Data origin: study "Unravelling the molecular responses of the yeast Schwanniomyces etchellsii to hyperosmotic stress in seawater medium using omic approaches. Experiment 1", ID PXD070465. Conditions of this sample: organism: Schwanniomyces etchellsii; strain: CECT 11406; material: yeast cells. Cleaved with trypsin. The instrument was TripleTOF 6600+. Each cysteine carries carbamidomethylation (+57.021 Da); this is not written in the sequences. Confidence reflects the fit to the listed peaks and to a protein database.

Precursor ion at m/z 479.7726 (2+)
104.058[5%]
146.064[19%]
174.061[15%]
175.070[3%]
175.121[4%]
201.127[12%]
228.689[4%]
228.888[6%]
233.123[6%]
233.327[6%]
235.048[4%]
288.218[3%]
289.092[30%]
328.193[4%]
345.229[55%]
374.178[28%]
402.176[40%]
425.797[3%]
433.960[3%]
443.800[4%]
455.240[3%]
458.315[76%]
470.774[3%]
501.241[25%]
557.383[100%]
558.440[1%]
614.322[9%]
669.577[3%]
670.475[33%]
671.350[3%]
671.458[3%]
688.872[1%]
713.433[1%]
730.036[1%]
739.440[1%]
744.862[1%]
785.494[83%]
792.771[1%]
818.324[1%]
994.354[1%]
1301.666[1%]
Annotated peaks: y1 +R (175.121) | y3 +GI (345.229) | y4 +L (458.315) | y5 +V (557.383) | y6 +I (670.475) | y7 +D (785.494) | b1 +[+42.0106]-M (174.061) | b2 +D (289.092) | b3 +I (402.176) | b4 +V (501.241) | b5 +L (614.322) | b6 +G (671.350) | y3-NH3 (328.193) | a1 (146.064) | a3 (374.178) | p-H2O++ (470.774)
Top hit: [+42.0106]-MDIVLGIR (prob. 99%)
Molecular formula: C42H75N11O12S; Theoretical neutral mass: 957.5317 Da; Precursor error: -1.1 ppm; Cleavages seen: 7 of 7; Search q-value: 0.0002; Observed mass: 957.531 Da; Residues whose order the peaks leave open: none